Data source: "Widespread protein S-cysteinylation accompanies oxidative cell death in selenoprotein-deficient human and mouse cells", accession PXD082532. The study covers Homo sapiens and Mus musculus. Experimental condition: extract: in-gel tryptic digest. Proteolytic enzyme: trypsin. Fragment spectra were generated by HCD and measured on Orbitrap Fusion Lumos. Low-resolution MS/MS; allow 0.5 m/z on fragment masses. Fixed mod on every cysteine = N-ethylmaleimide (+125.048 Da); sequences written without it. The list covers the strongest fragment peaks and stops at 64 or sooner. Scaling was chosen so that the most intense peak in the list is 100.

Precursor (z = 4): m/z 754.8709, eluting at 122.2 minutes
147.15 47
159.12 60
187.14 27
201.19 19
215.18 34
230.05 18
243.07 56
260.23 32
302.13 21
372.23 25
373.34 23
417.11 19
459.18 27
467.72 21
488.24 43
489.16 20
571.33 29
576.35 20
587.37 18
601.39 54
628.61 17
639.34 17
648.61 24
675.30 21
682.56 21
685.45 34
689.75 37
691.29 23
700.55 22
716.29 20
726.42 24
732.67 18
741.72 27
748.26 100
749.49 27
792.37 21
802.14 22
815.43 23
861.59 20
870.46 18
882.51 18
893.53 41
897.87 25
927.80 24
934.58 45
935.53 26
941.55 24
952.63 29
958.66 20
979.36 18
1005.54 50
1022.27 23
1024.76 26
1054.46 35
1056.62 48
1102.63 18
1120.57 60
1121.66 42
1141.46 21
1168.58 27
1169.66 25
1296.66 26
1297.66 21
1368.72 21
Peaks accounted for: y1 147.15 | y2 260.23 | y3^2 187.14 | y4 488.24 | y5 601.39 | y6 748.26 | y7 934.58 | y7^2 467.72 | y8 1005.54 | y9 1120.57 | y20^3 792.37 | y23^3 882.51 | b2 243.07 | b3 372.23 | b8 893.53 | b10 1168.58 | b11 1296.66 | b13^2 741.72 | y9-18 1102.63 | a2 215.18 | immonium W 159.12 | y7 isotope 935.53 | y9 isotope 1121.66 | b10 isotope 1169.66 | b11 isotope 1297.66
Interpretation: LEEASLLHQFQADADDIDAWM(+15.99)LDILK
Confidence in the match: 0.99
Modified residues: oxidation on M21
Precursor error: +0.3 ppm
Order not fixed by the main ion series: L1-E2, A4-L6, L7-H8, Q9-F10, A12-D13, A14-I17